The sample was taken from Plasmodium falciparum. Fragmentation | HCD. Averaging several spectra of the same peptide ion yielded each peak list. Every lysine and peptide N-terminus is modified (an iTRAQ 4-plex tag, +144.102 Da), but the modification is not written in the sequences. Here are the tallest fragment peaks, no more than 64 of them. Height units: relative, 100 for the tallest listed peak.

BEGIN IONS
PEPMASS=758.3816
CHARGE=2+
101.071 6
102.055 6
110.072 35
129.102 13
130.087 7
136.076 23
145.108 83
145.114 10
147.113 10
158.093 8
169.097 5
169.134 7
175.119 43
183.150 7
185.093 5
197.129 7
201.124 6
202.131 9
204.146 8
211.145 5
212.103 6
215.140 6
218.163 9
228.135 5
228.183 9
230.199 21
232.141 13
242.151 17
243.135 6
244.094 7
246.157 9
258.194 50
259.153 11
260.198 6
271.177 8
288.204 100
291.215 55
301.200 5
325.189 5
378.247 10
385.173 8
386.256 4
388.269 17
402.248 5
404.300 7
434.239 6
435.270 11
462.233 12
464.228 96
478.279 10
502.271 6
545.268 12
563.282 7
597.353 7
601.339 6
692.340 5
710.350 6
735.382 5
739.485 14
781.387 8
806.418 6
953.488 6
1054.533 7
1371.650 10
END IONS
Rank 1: STETFAFNADIR
Est. probability: 99%
Modifications: only the fixed ones
Intensity explained: 37%
Order taken from the database: T2-E3, F7-D10
Peak labels: 102.055 [imm. E]; 145.108 [intact tag]; 158.093 [y1-NH3]; 175.119 [y1]; 204.146 [a1]; 232.141 [b1]; 271.177 [y2-NH3]; 288.204 [y2]; 434.239 [a3]; 462.233 [b3]; 545.268 [b4-H2O]; 563.282 [b4]; 692.340 [b5-H2O]; 710.350 [b5]; 735.382 [y6]; 781.387 [b6]; 806.418 [y7]; 953.488 [y8]; 1054.533 [y9]